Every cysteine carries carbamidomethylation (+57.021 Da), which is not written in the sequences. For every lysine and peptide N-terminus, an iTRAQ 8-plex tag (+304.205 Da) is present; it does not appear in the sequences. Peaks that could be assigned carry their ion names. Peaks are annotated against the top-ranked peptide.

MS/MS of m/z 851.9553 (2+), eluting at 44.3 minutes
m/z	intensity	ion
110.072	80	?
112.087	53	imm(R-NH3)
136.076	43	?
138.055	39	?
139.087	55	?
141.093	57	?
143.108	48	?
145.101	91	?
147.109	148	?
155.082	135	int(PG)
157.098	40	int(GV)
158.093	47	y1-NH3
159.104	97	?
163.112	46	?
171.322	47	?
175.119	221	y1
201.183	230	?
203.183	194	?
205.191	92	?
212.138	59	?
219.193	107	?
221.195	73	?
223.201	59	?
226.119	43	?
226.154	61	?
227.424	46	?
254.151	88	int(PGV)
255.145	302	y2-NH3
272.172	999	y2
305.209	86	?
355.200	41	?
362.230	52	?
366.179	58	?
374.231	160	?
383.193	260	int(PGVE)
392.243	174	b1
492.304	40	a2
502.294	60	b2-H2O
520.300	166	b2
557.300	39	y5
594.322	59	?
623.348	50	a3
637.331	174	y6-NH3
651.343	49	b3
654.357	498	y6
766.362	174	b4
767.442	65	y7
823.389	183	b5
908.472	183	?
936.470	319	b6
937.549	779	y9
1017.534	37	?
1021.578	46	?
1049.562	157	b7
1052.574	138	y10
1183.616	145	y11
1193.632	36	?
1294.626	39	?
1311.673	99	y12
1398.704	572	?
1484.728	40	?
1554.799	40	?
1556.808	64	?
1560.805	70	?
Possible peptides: {"SQMDGLIPGVEPR": "almost certain, 99%"}
Mods: only the fixed ones
Theoretical neutral mass: 1701.9027 Da
Precursor error: -3.9 ppm
Explained intensity: 62%
Cleavages seen: 10 of 12
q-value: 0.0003
Measured neutral mass: 1701.896 Da
Residues the ladder does not order: G9-E11

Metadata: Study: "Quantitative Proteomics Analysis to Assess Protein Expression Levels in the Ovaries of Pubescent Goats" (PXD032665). The biological source of the sample is Capra hircus. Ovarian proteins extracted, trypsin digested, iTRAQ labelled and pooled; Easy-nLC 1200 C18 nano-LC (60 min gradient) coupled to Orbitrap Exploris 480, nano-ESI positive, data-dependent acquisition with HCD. The sample: strain: Anhui white goat; material: ovary; itraq mix: prepubertal and pubertal ovaries. The protease used was trypsin.